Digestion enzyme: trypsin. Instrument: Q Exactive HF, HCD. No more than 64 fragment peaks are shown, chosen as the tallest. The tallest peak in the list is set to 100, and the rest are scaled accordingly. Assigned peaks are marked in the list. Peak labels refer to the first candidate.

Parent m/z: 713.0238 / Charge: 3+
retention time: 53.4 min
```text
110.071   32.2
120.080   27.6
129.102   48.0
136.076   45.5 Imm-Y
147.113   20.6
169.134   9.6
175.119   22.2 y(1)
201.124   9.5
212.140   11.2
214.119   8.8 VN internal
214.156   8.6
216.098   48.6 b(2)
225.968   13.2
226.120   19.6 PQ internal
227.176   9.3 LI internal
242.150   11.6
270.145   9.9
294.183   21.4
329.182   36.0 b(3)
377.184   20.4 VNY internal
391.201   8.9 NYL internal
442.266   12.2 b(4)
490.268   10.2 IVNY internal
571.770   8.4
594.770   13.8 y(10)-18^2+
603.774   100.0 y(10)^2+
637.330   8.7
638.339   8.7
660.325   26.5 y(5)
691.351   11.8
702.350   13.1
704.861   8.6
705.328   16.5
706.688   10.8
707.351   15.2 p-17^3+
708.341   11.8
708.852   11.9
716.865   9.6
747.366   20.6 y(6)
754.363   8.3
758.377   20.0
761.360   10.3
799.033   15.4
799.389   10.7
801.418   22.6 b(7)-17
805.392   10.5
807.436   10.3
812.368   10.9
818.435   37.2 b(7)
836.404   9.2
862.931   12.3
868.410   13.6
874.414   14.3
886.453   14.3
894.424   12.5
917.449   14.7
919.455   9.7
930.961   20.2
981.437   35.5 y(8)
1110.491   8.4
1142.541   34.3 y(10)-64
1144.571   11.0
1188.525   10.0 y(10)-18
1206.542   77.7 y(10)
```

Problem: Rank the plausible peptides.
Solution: TNLIVNYLPQSM[Oxidation]SQDELR
Confidence: 99%

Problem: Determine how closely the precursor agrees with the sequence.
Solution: The calculated m/z is 713.0246, so the error is -1.2 ppm.